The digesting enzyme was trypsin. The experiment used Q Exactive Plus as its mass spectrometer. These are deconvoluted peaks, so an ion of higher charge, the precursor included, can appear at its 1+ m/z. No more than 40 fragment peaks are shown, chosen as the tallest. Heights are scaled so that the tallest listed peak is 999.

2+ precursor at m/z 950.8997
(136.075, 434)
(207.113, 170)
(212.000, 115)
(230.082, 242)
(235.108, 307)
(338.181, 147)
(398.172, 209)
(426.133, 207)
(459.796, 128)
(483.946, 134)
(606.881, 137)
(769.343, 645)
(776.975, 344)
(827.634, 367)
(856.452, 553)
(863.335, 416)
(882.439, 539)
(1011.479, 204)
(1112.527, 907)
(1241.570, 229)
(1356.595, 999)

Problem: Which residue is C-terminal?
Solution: R, arginine.

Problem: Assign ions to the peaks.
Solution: {"338.181": "y2+", "769.343": "y6+", "882.439": "y7+", "1011.479": "y8+", "1112.527": "y9+", "1241.570": "y10+", "1356.595": "y11+", "235.108": "b2+", "398.172": "b3+", "207.113": "a2+", "426.133": "internal-YM[Oxidation]D", "136.075": "imm(Y)"}

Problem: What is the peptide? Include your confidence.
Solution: SFYM[Oxidation]DETEITNSEYR [very high]

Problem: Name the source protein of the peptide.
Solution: GldK (gldK, Q5EGM5), residues 74 to 88.

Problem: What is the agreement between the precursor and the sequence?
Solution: The m/z calculates to 950.8989, so the error is +0.8 ppm.

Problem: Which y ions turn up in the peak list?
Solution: y2, y6, y7, y8, y9, y10 and y11.